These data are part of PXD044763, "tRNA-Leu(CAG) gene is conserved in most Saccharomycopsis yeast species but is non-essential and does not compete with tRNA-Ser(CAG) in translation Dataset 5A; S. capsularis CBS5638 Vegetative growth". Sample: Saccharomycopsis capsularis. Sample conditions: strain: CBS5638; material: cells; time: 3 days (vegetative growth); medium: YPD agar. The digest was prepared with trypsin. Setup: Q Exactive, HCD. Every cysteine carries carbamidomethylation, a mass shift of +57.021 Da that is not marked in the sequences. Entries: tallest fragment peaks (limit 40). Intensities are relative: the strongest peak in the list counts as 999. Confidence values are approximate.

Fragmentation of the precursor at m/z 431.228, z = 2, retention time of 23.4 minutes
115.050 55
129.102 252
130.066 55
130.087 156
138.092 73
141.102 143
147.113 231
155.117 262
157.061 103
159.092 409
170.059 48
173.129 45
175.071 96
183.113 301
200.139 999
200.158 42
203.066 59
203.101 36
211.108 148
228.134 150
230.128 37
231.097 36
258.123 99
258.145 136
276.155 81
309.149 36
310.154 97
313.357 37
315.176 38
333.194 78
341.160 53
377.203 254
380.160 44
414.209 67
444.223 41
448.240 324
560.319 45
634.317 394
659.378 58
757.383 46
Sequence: NLWATEK (0.99)
Modified residues: none
Backbone bonds with an ion: 5 of 6
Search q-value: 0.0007
Neutral mass: 860.441 Da
Order taken from the database: N1-L2
Identified fragments:
m/z 147.113: y1+
m/z 276.155: y2+
m/z 377.203: y3+
m/z 448.240: y4+
m/z 634.317: y5+
m/z 228.134: b2+
m/z 414.209: b3+
m/z 129.102: y1-H2O+
m/z 130.087: y1-NH3+
m/z 258.145: y2-H2O+
m/z 309.149: y5-NH3++
m/z 211.108: b2-NH3+
m/z 200.139: a2+
m/z 203.101: internal-TE-CO
m/z 230.128: internal-WA-CO
m/z 231.097: internal-TE
m/z 258.123: internal-WA
m/z 159.092: W immonium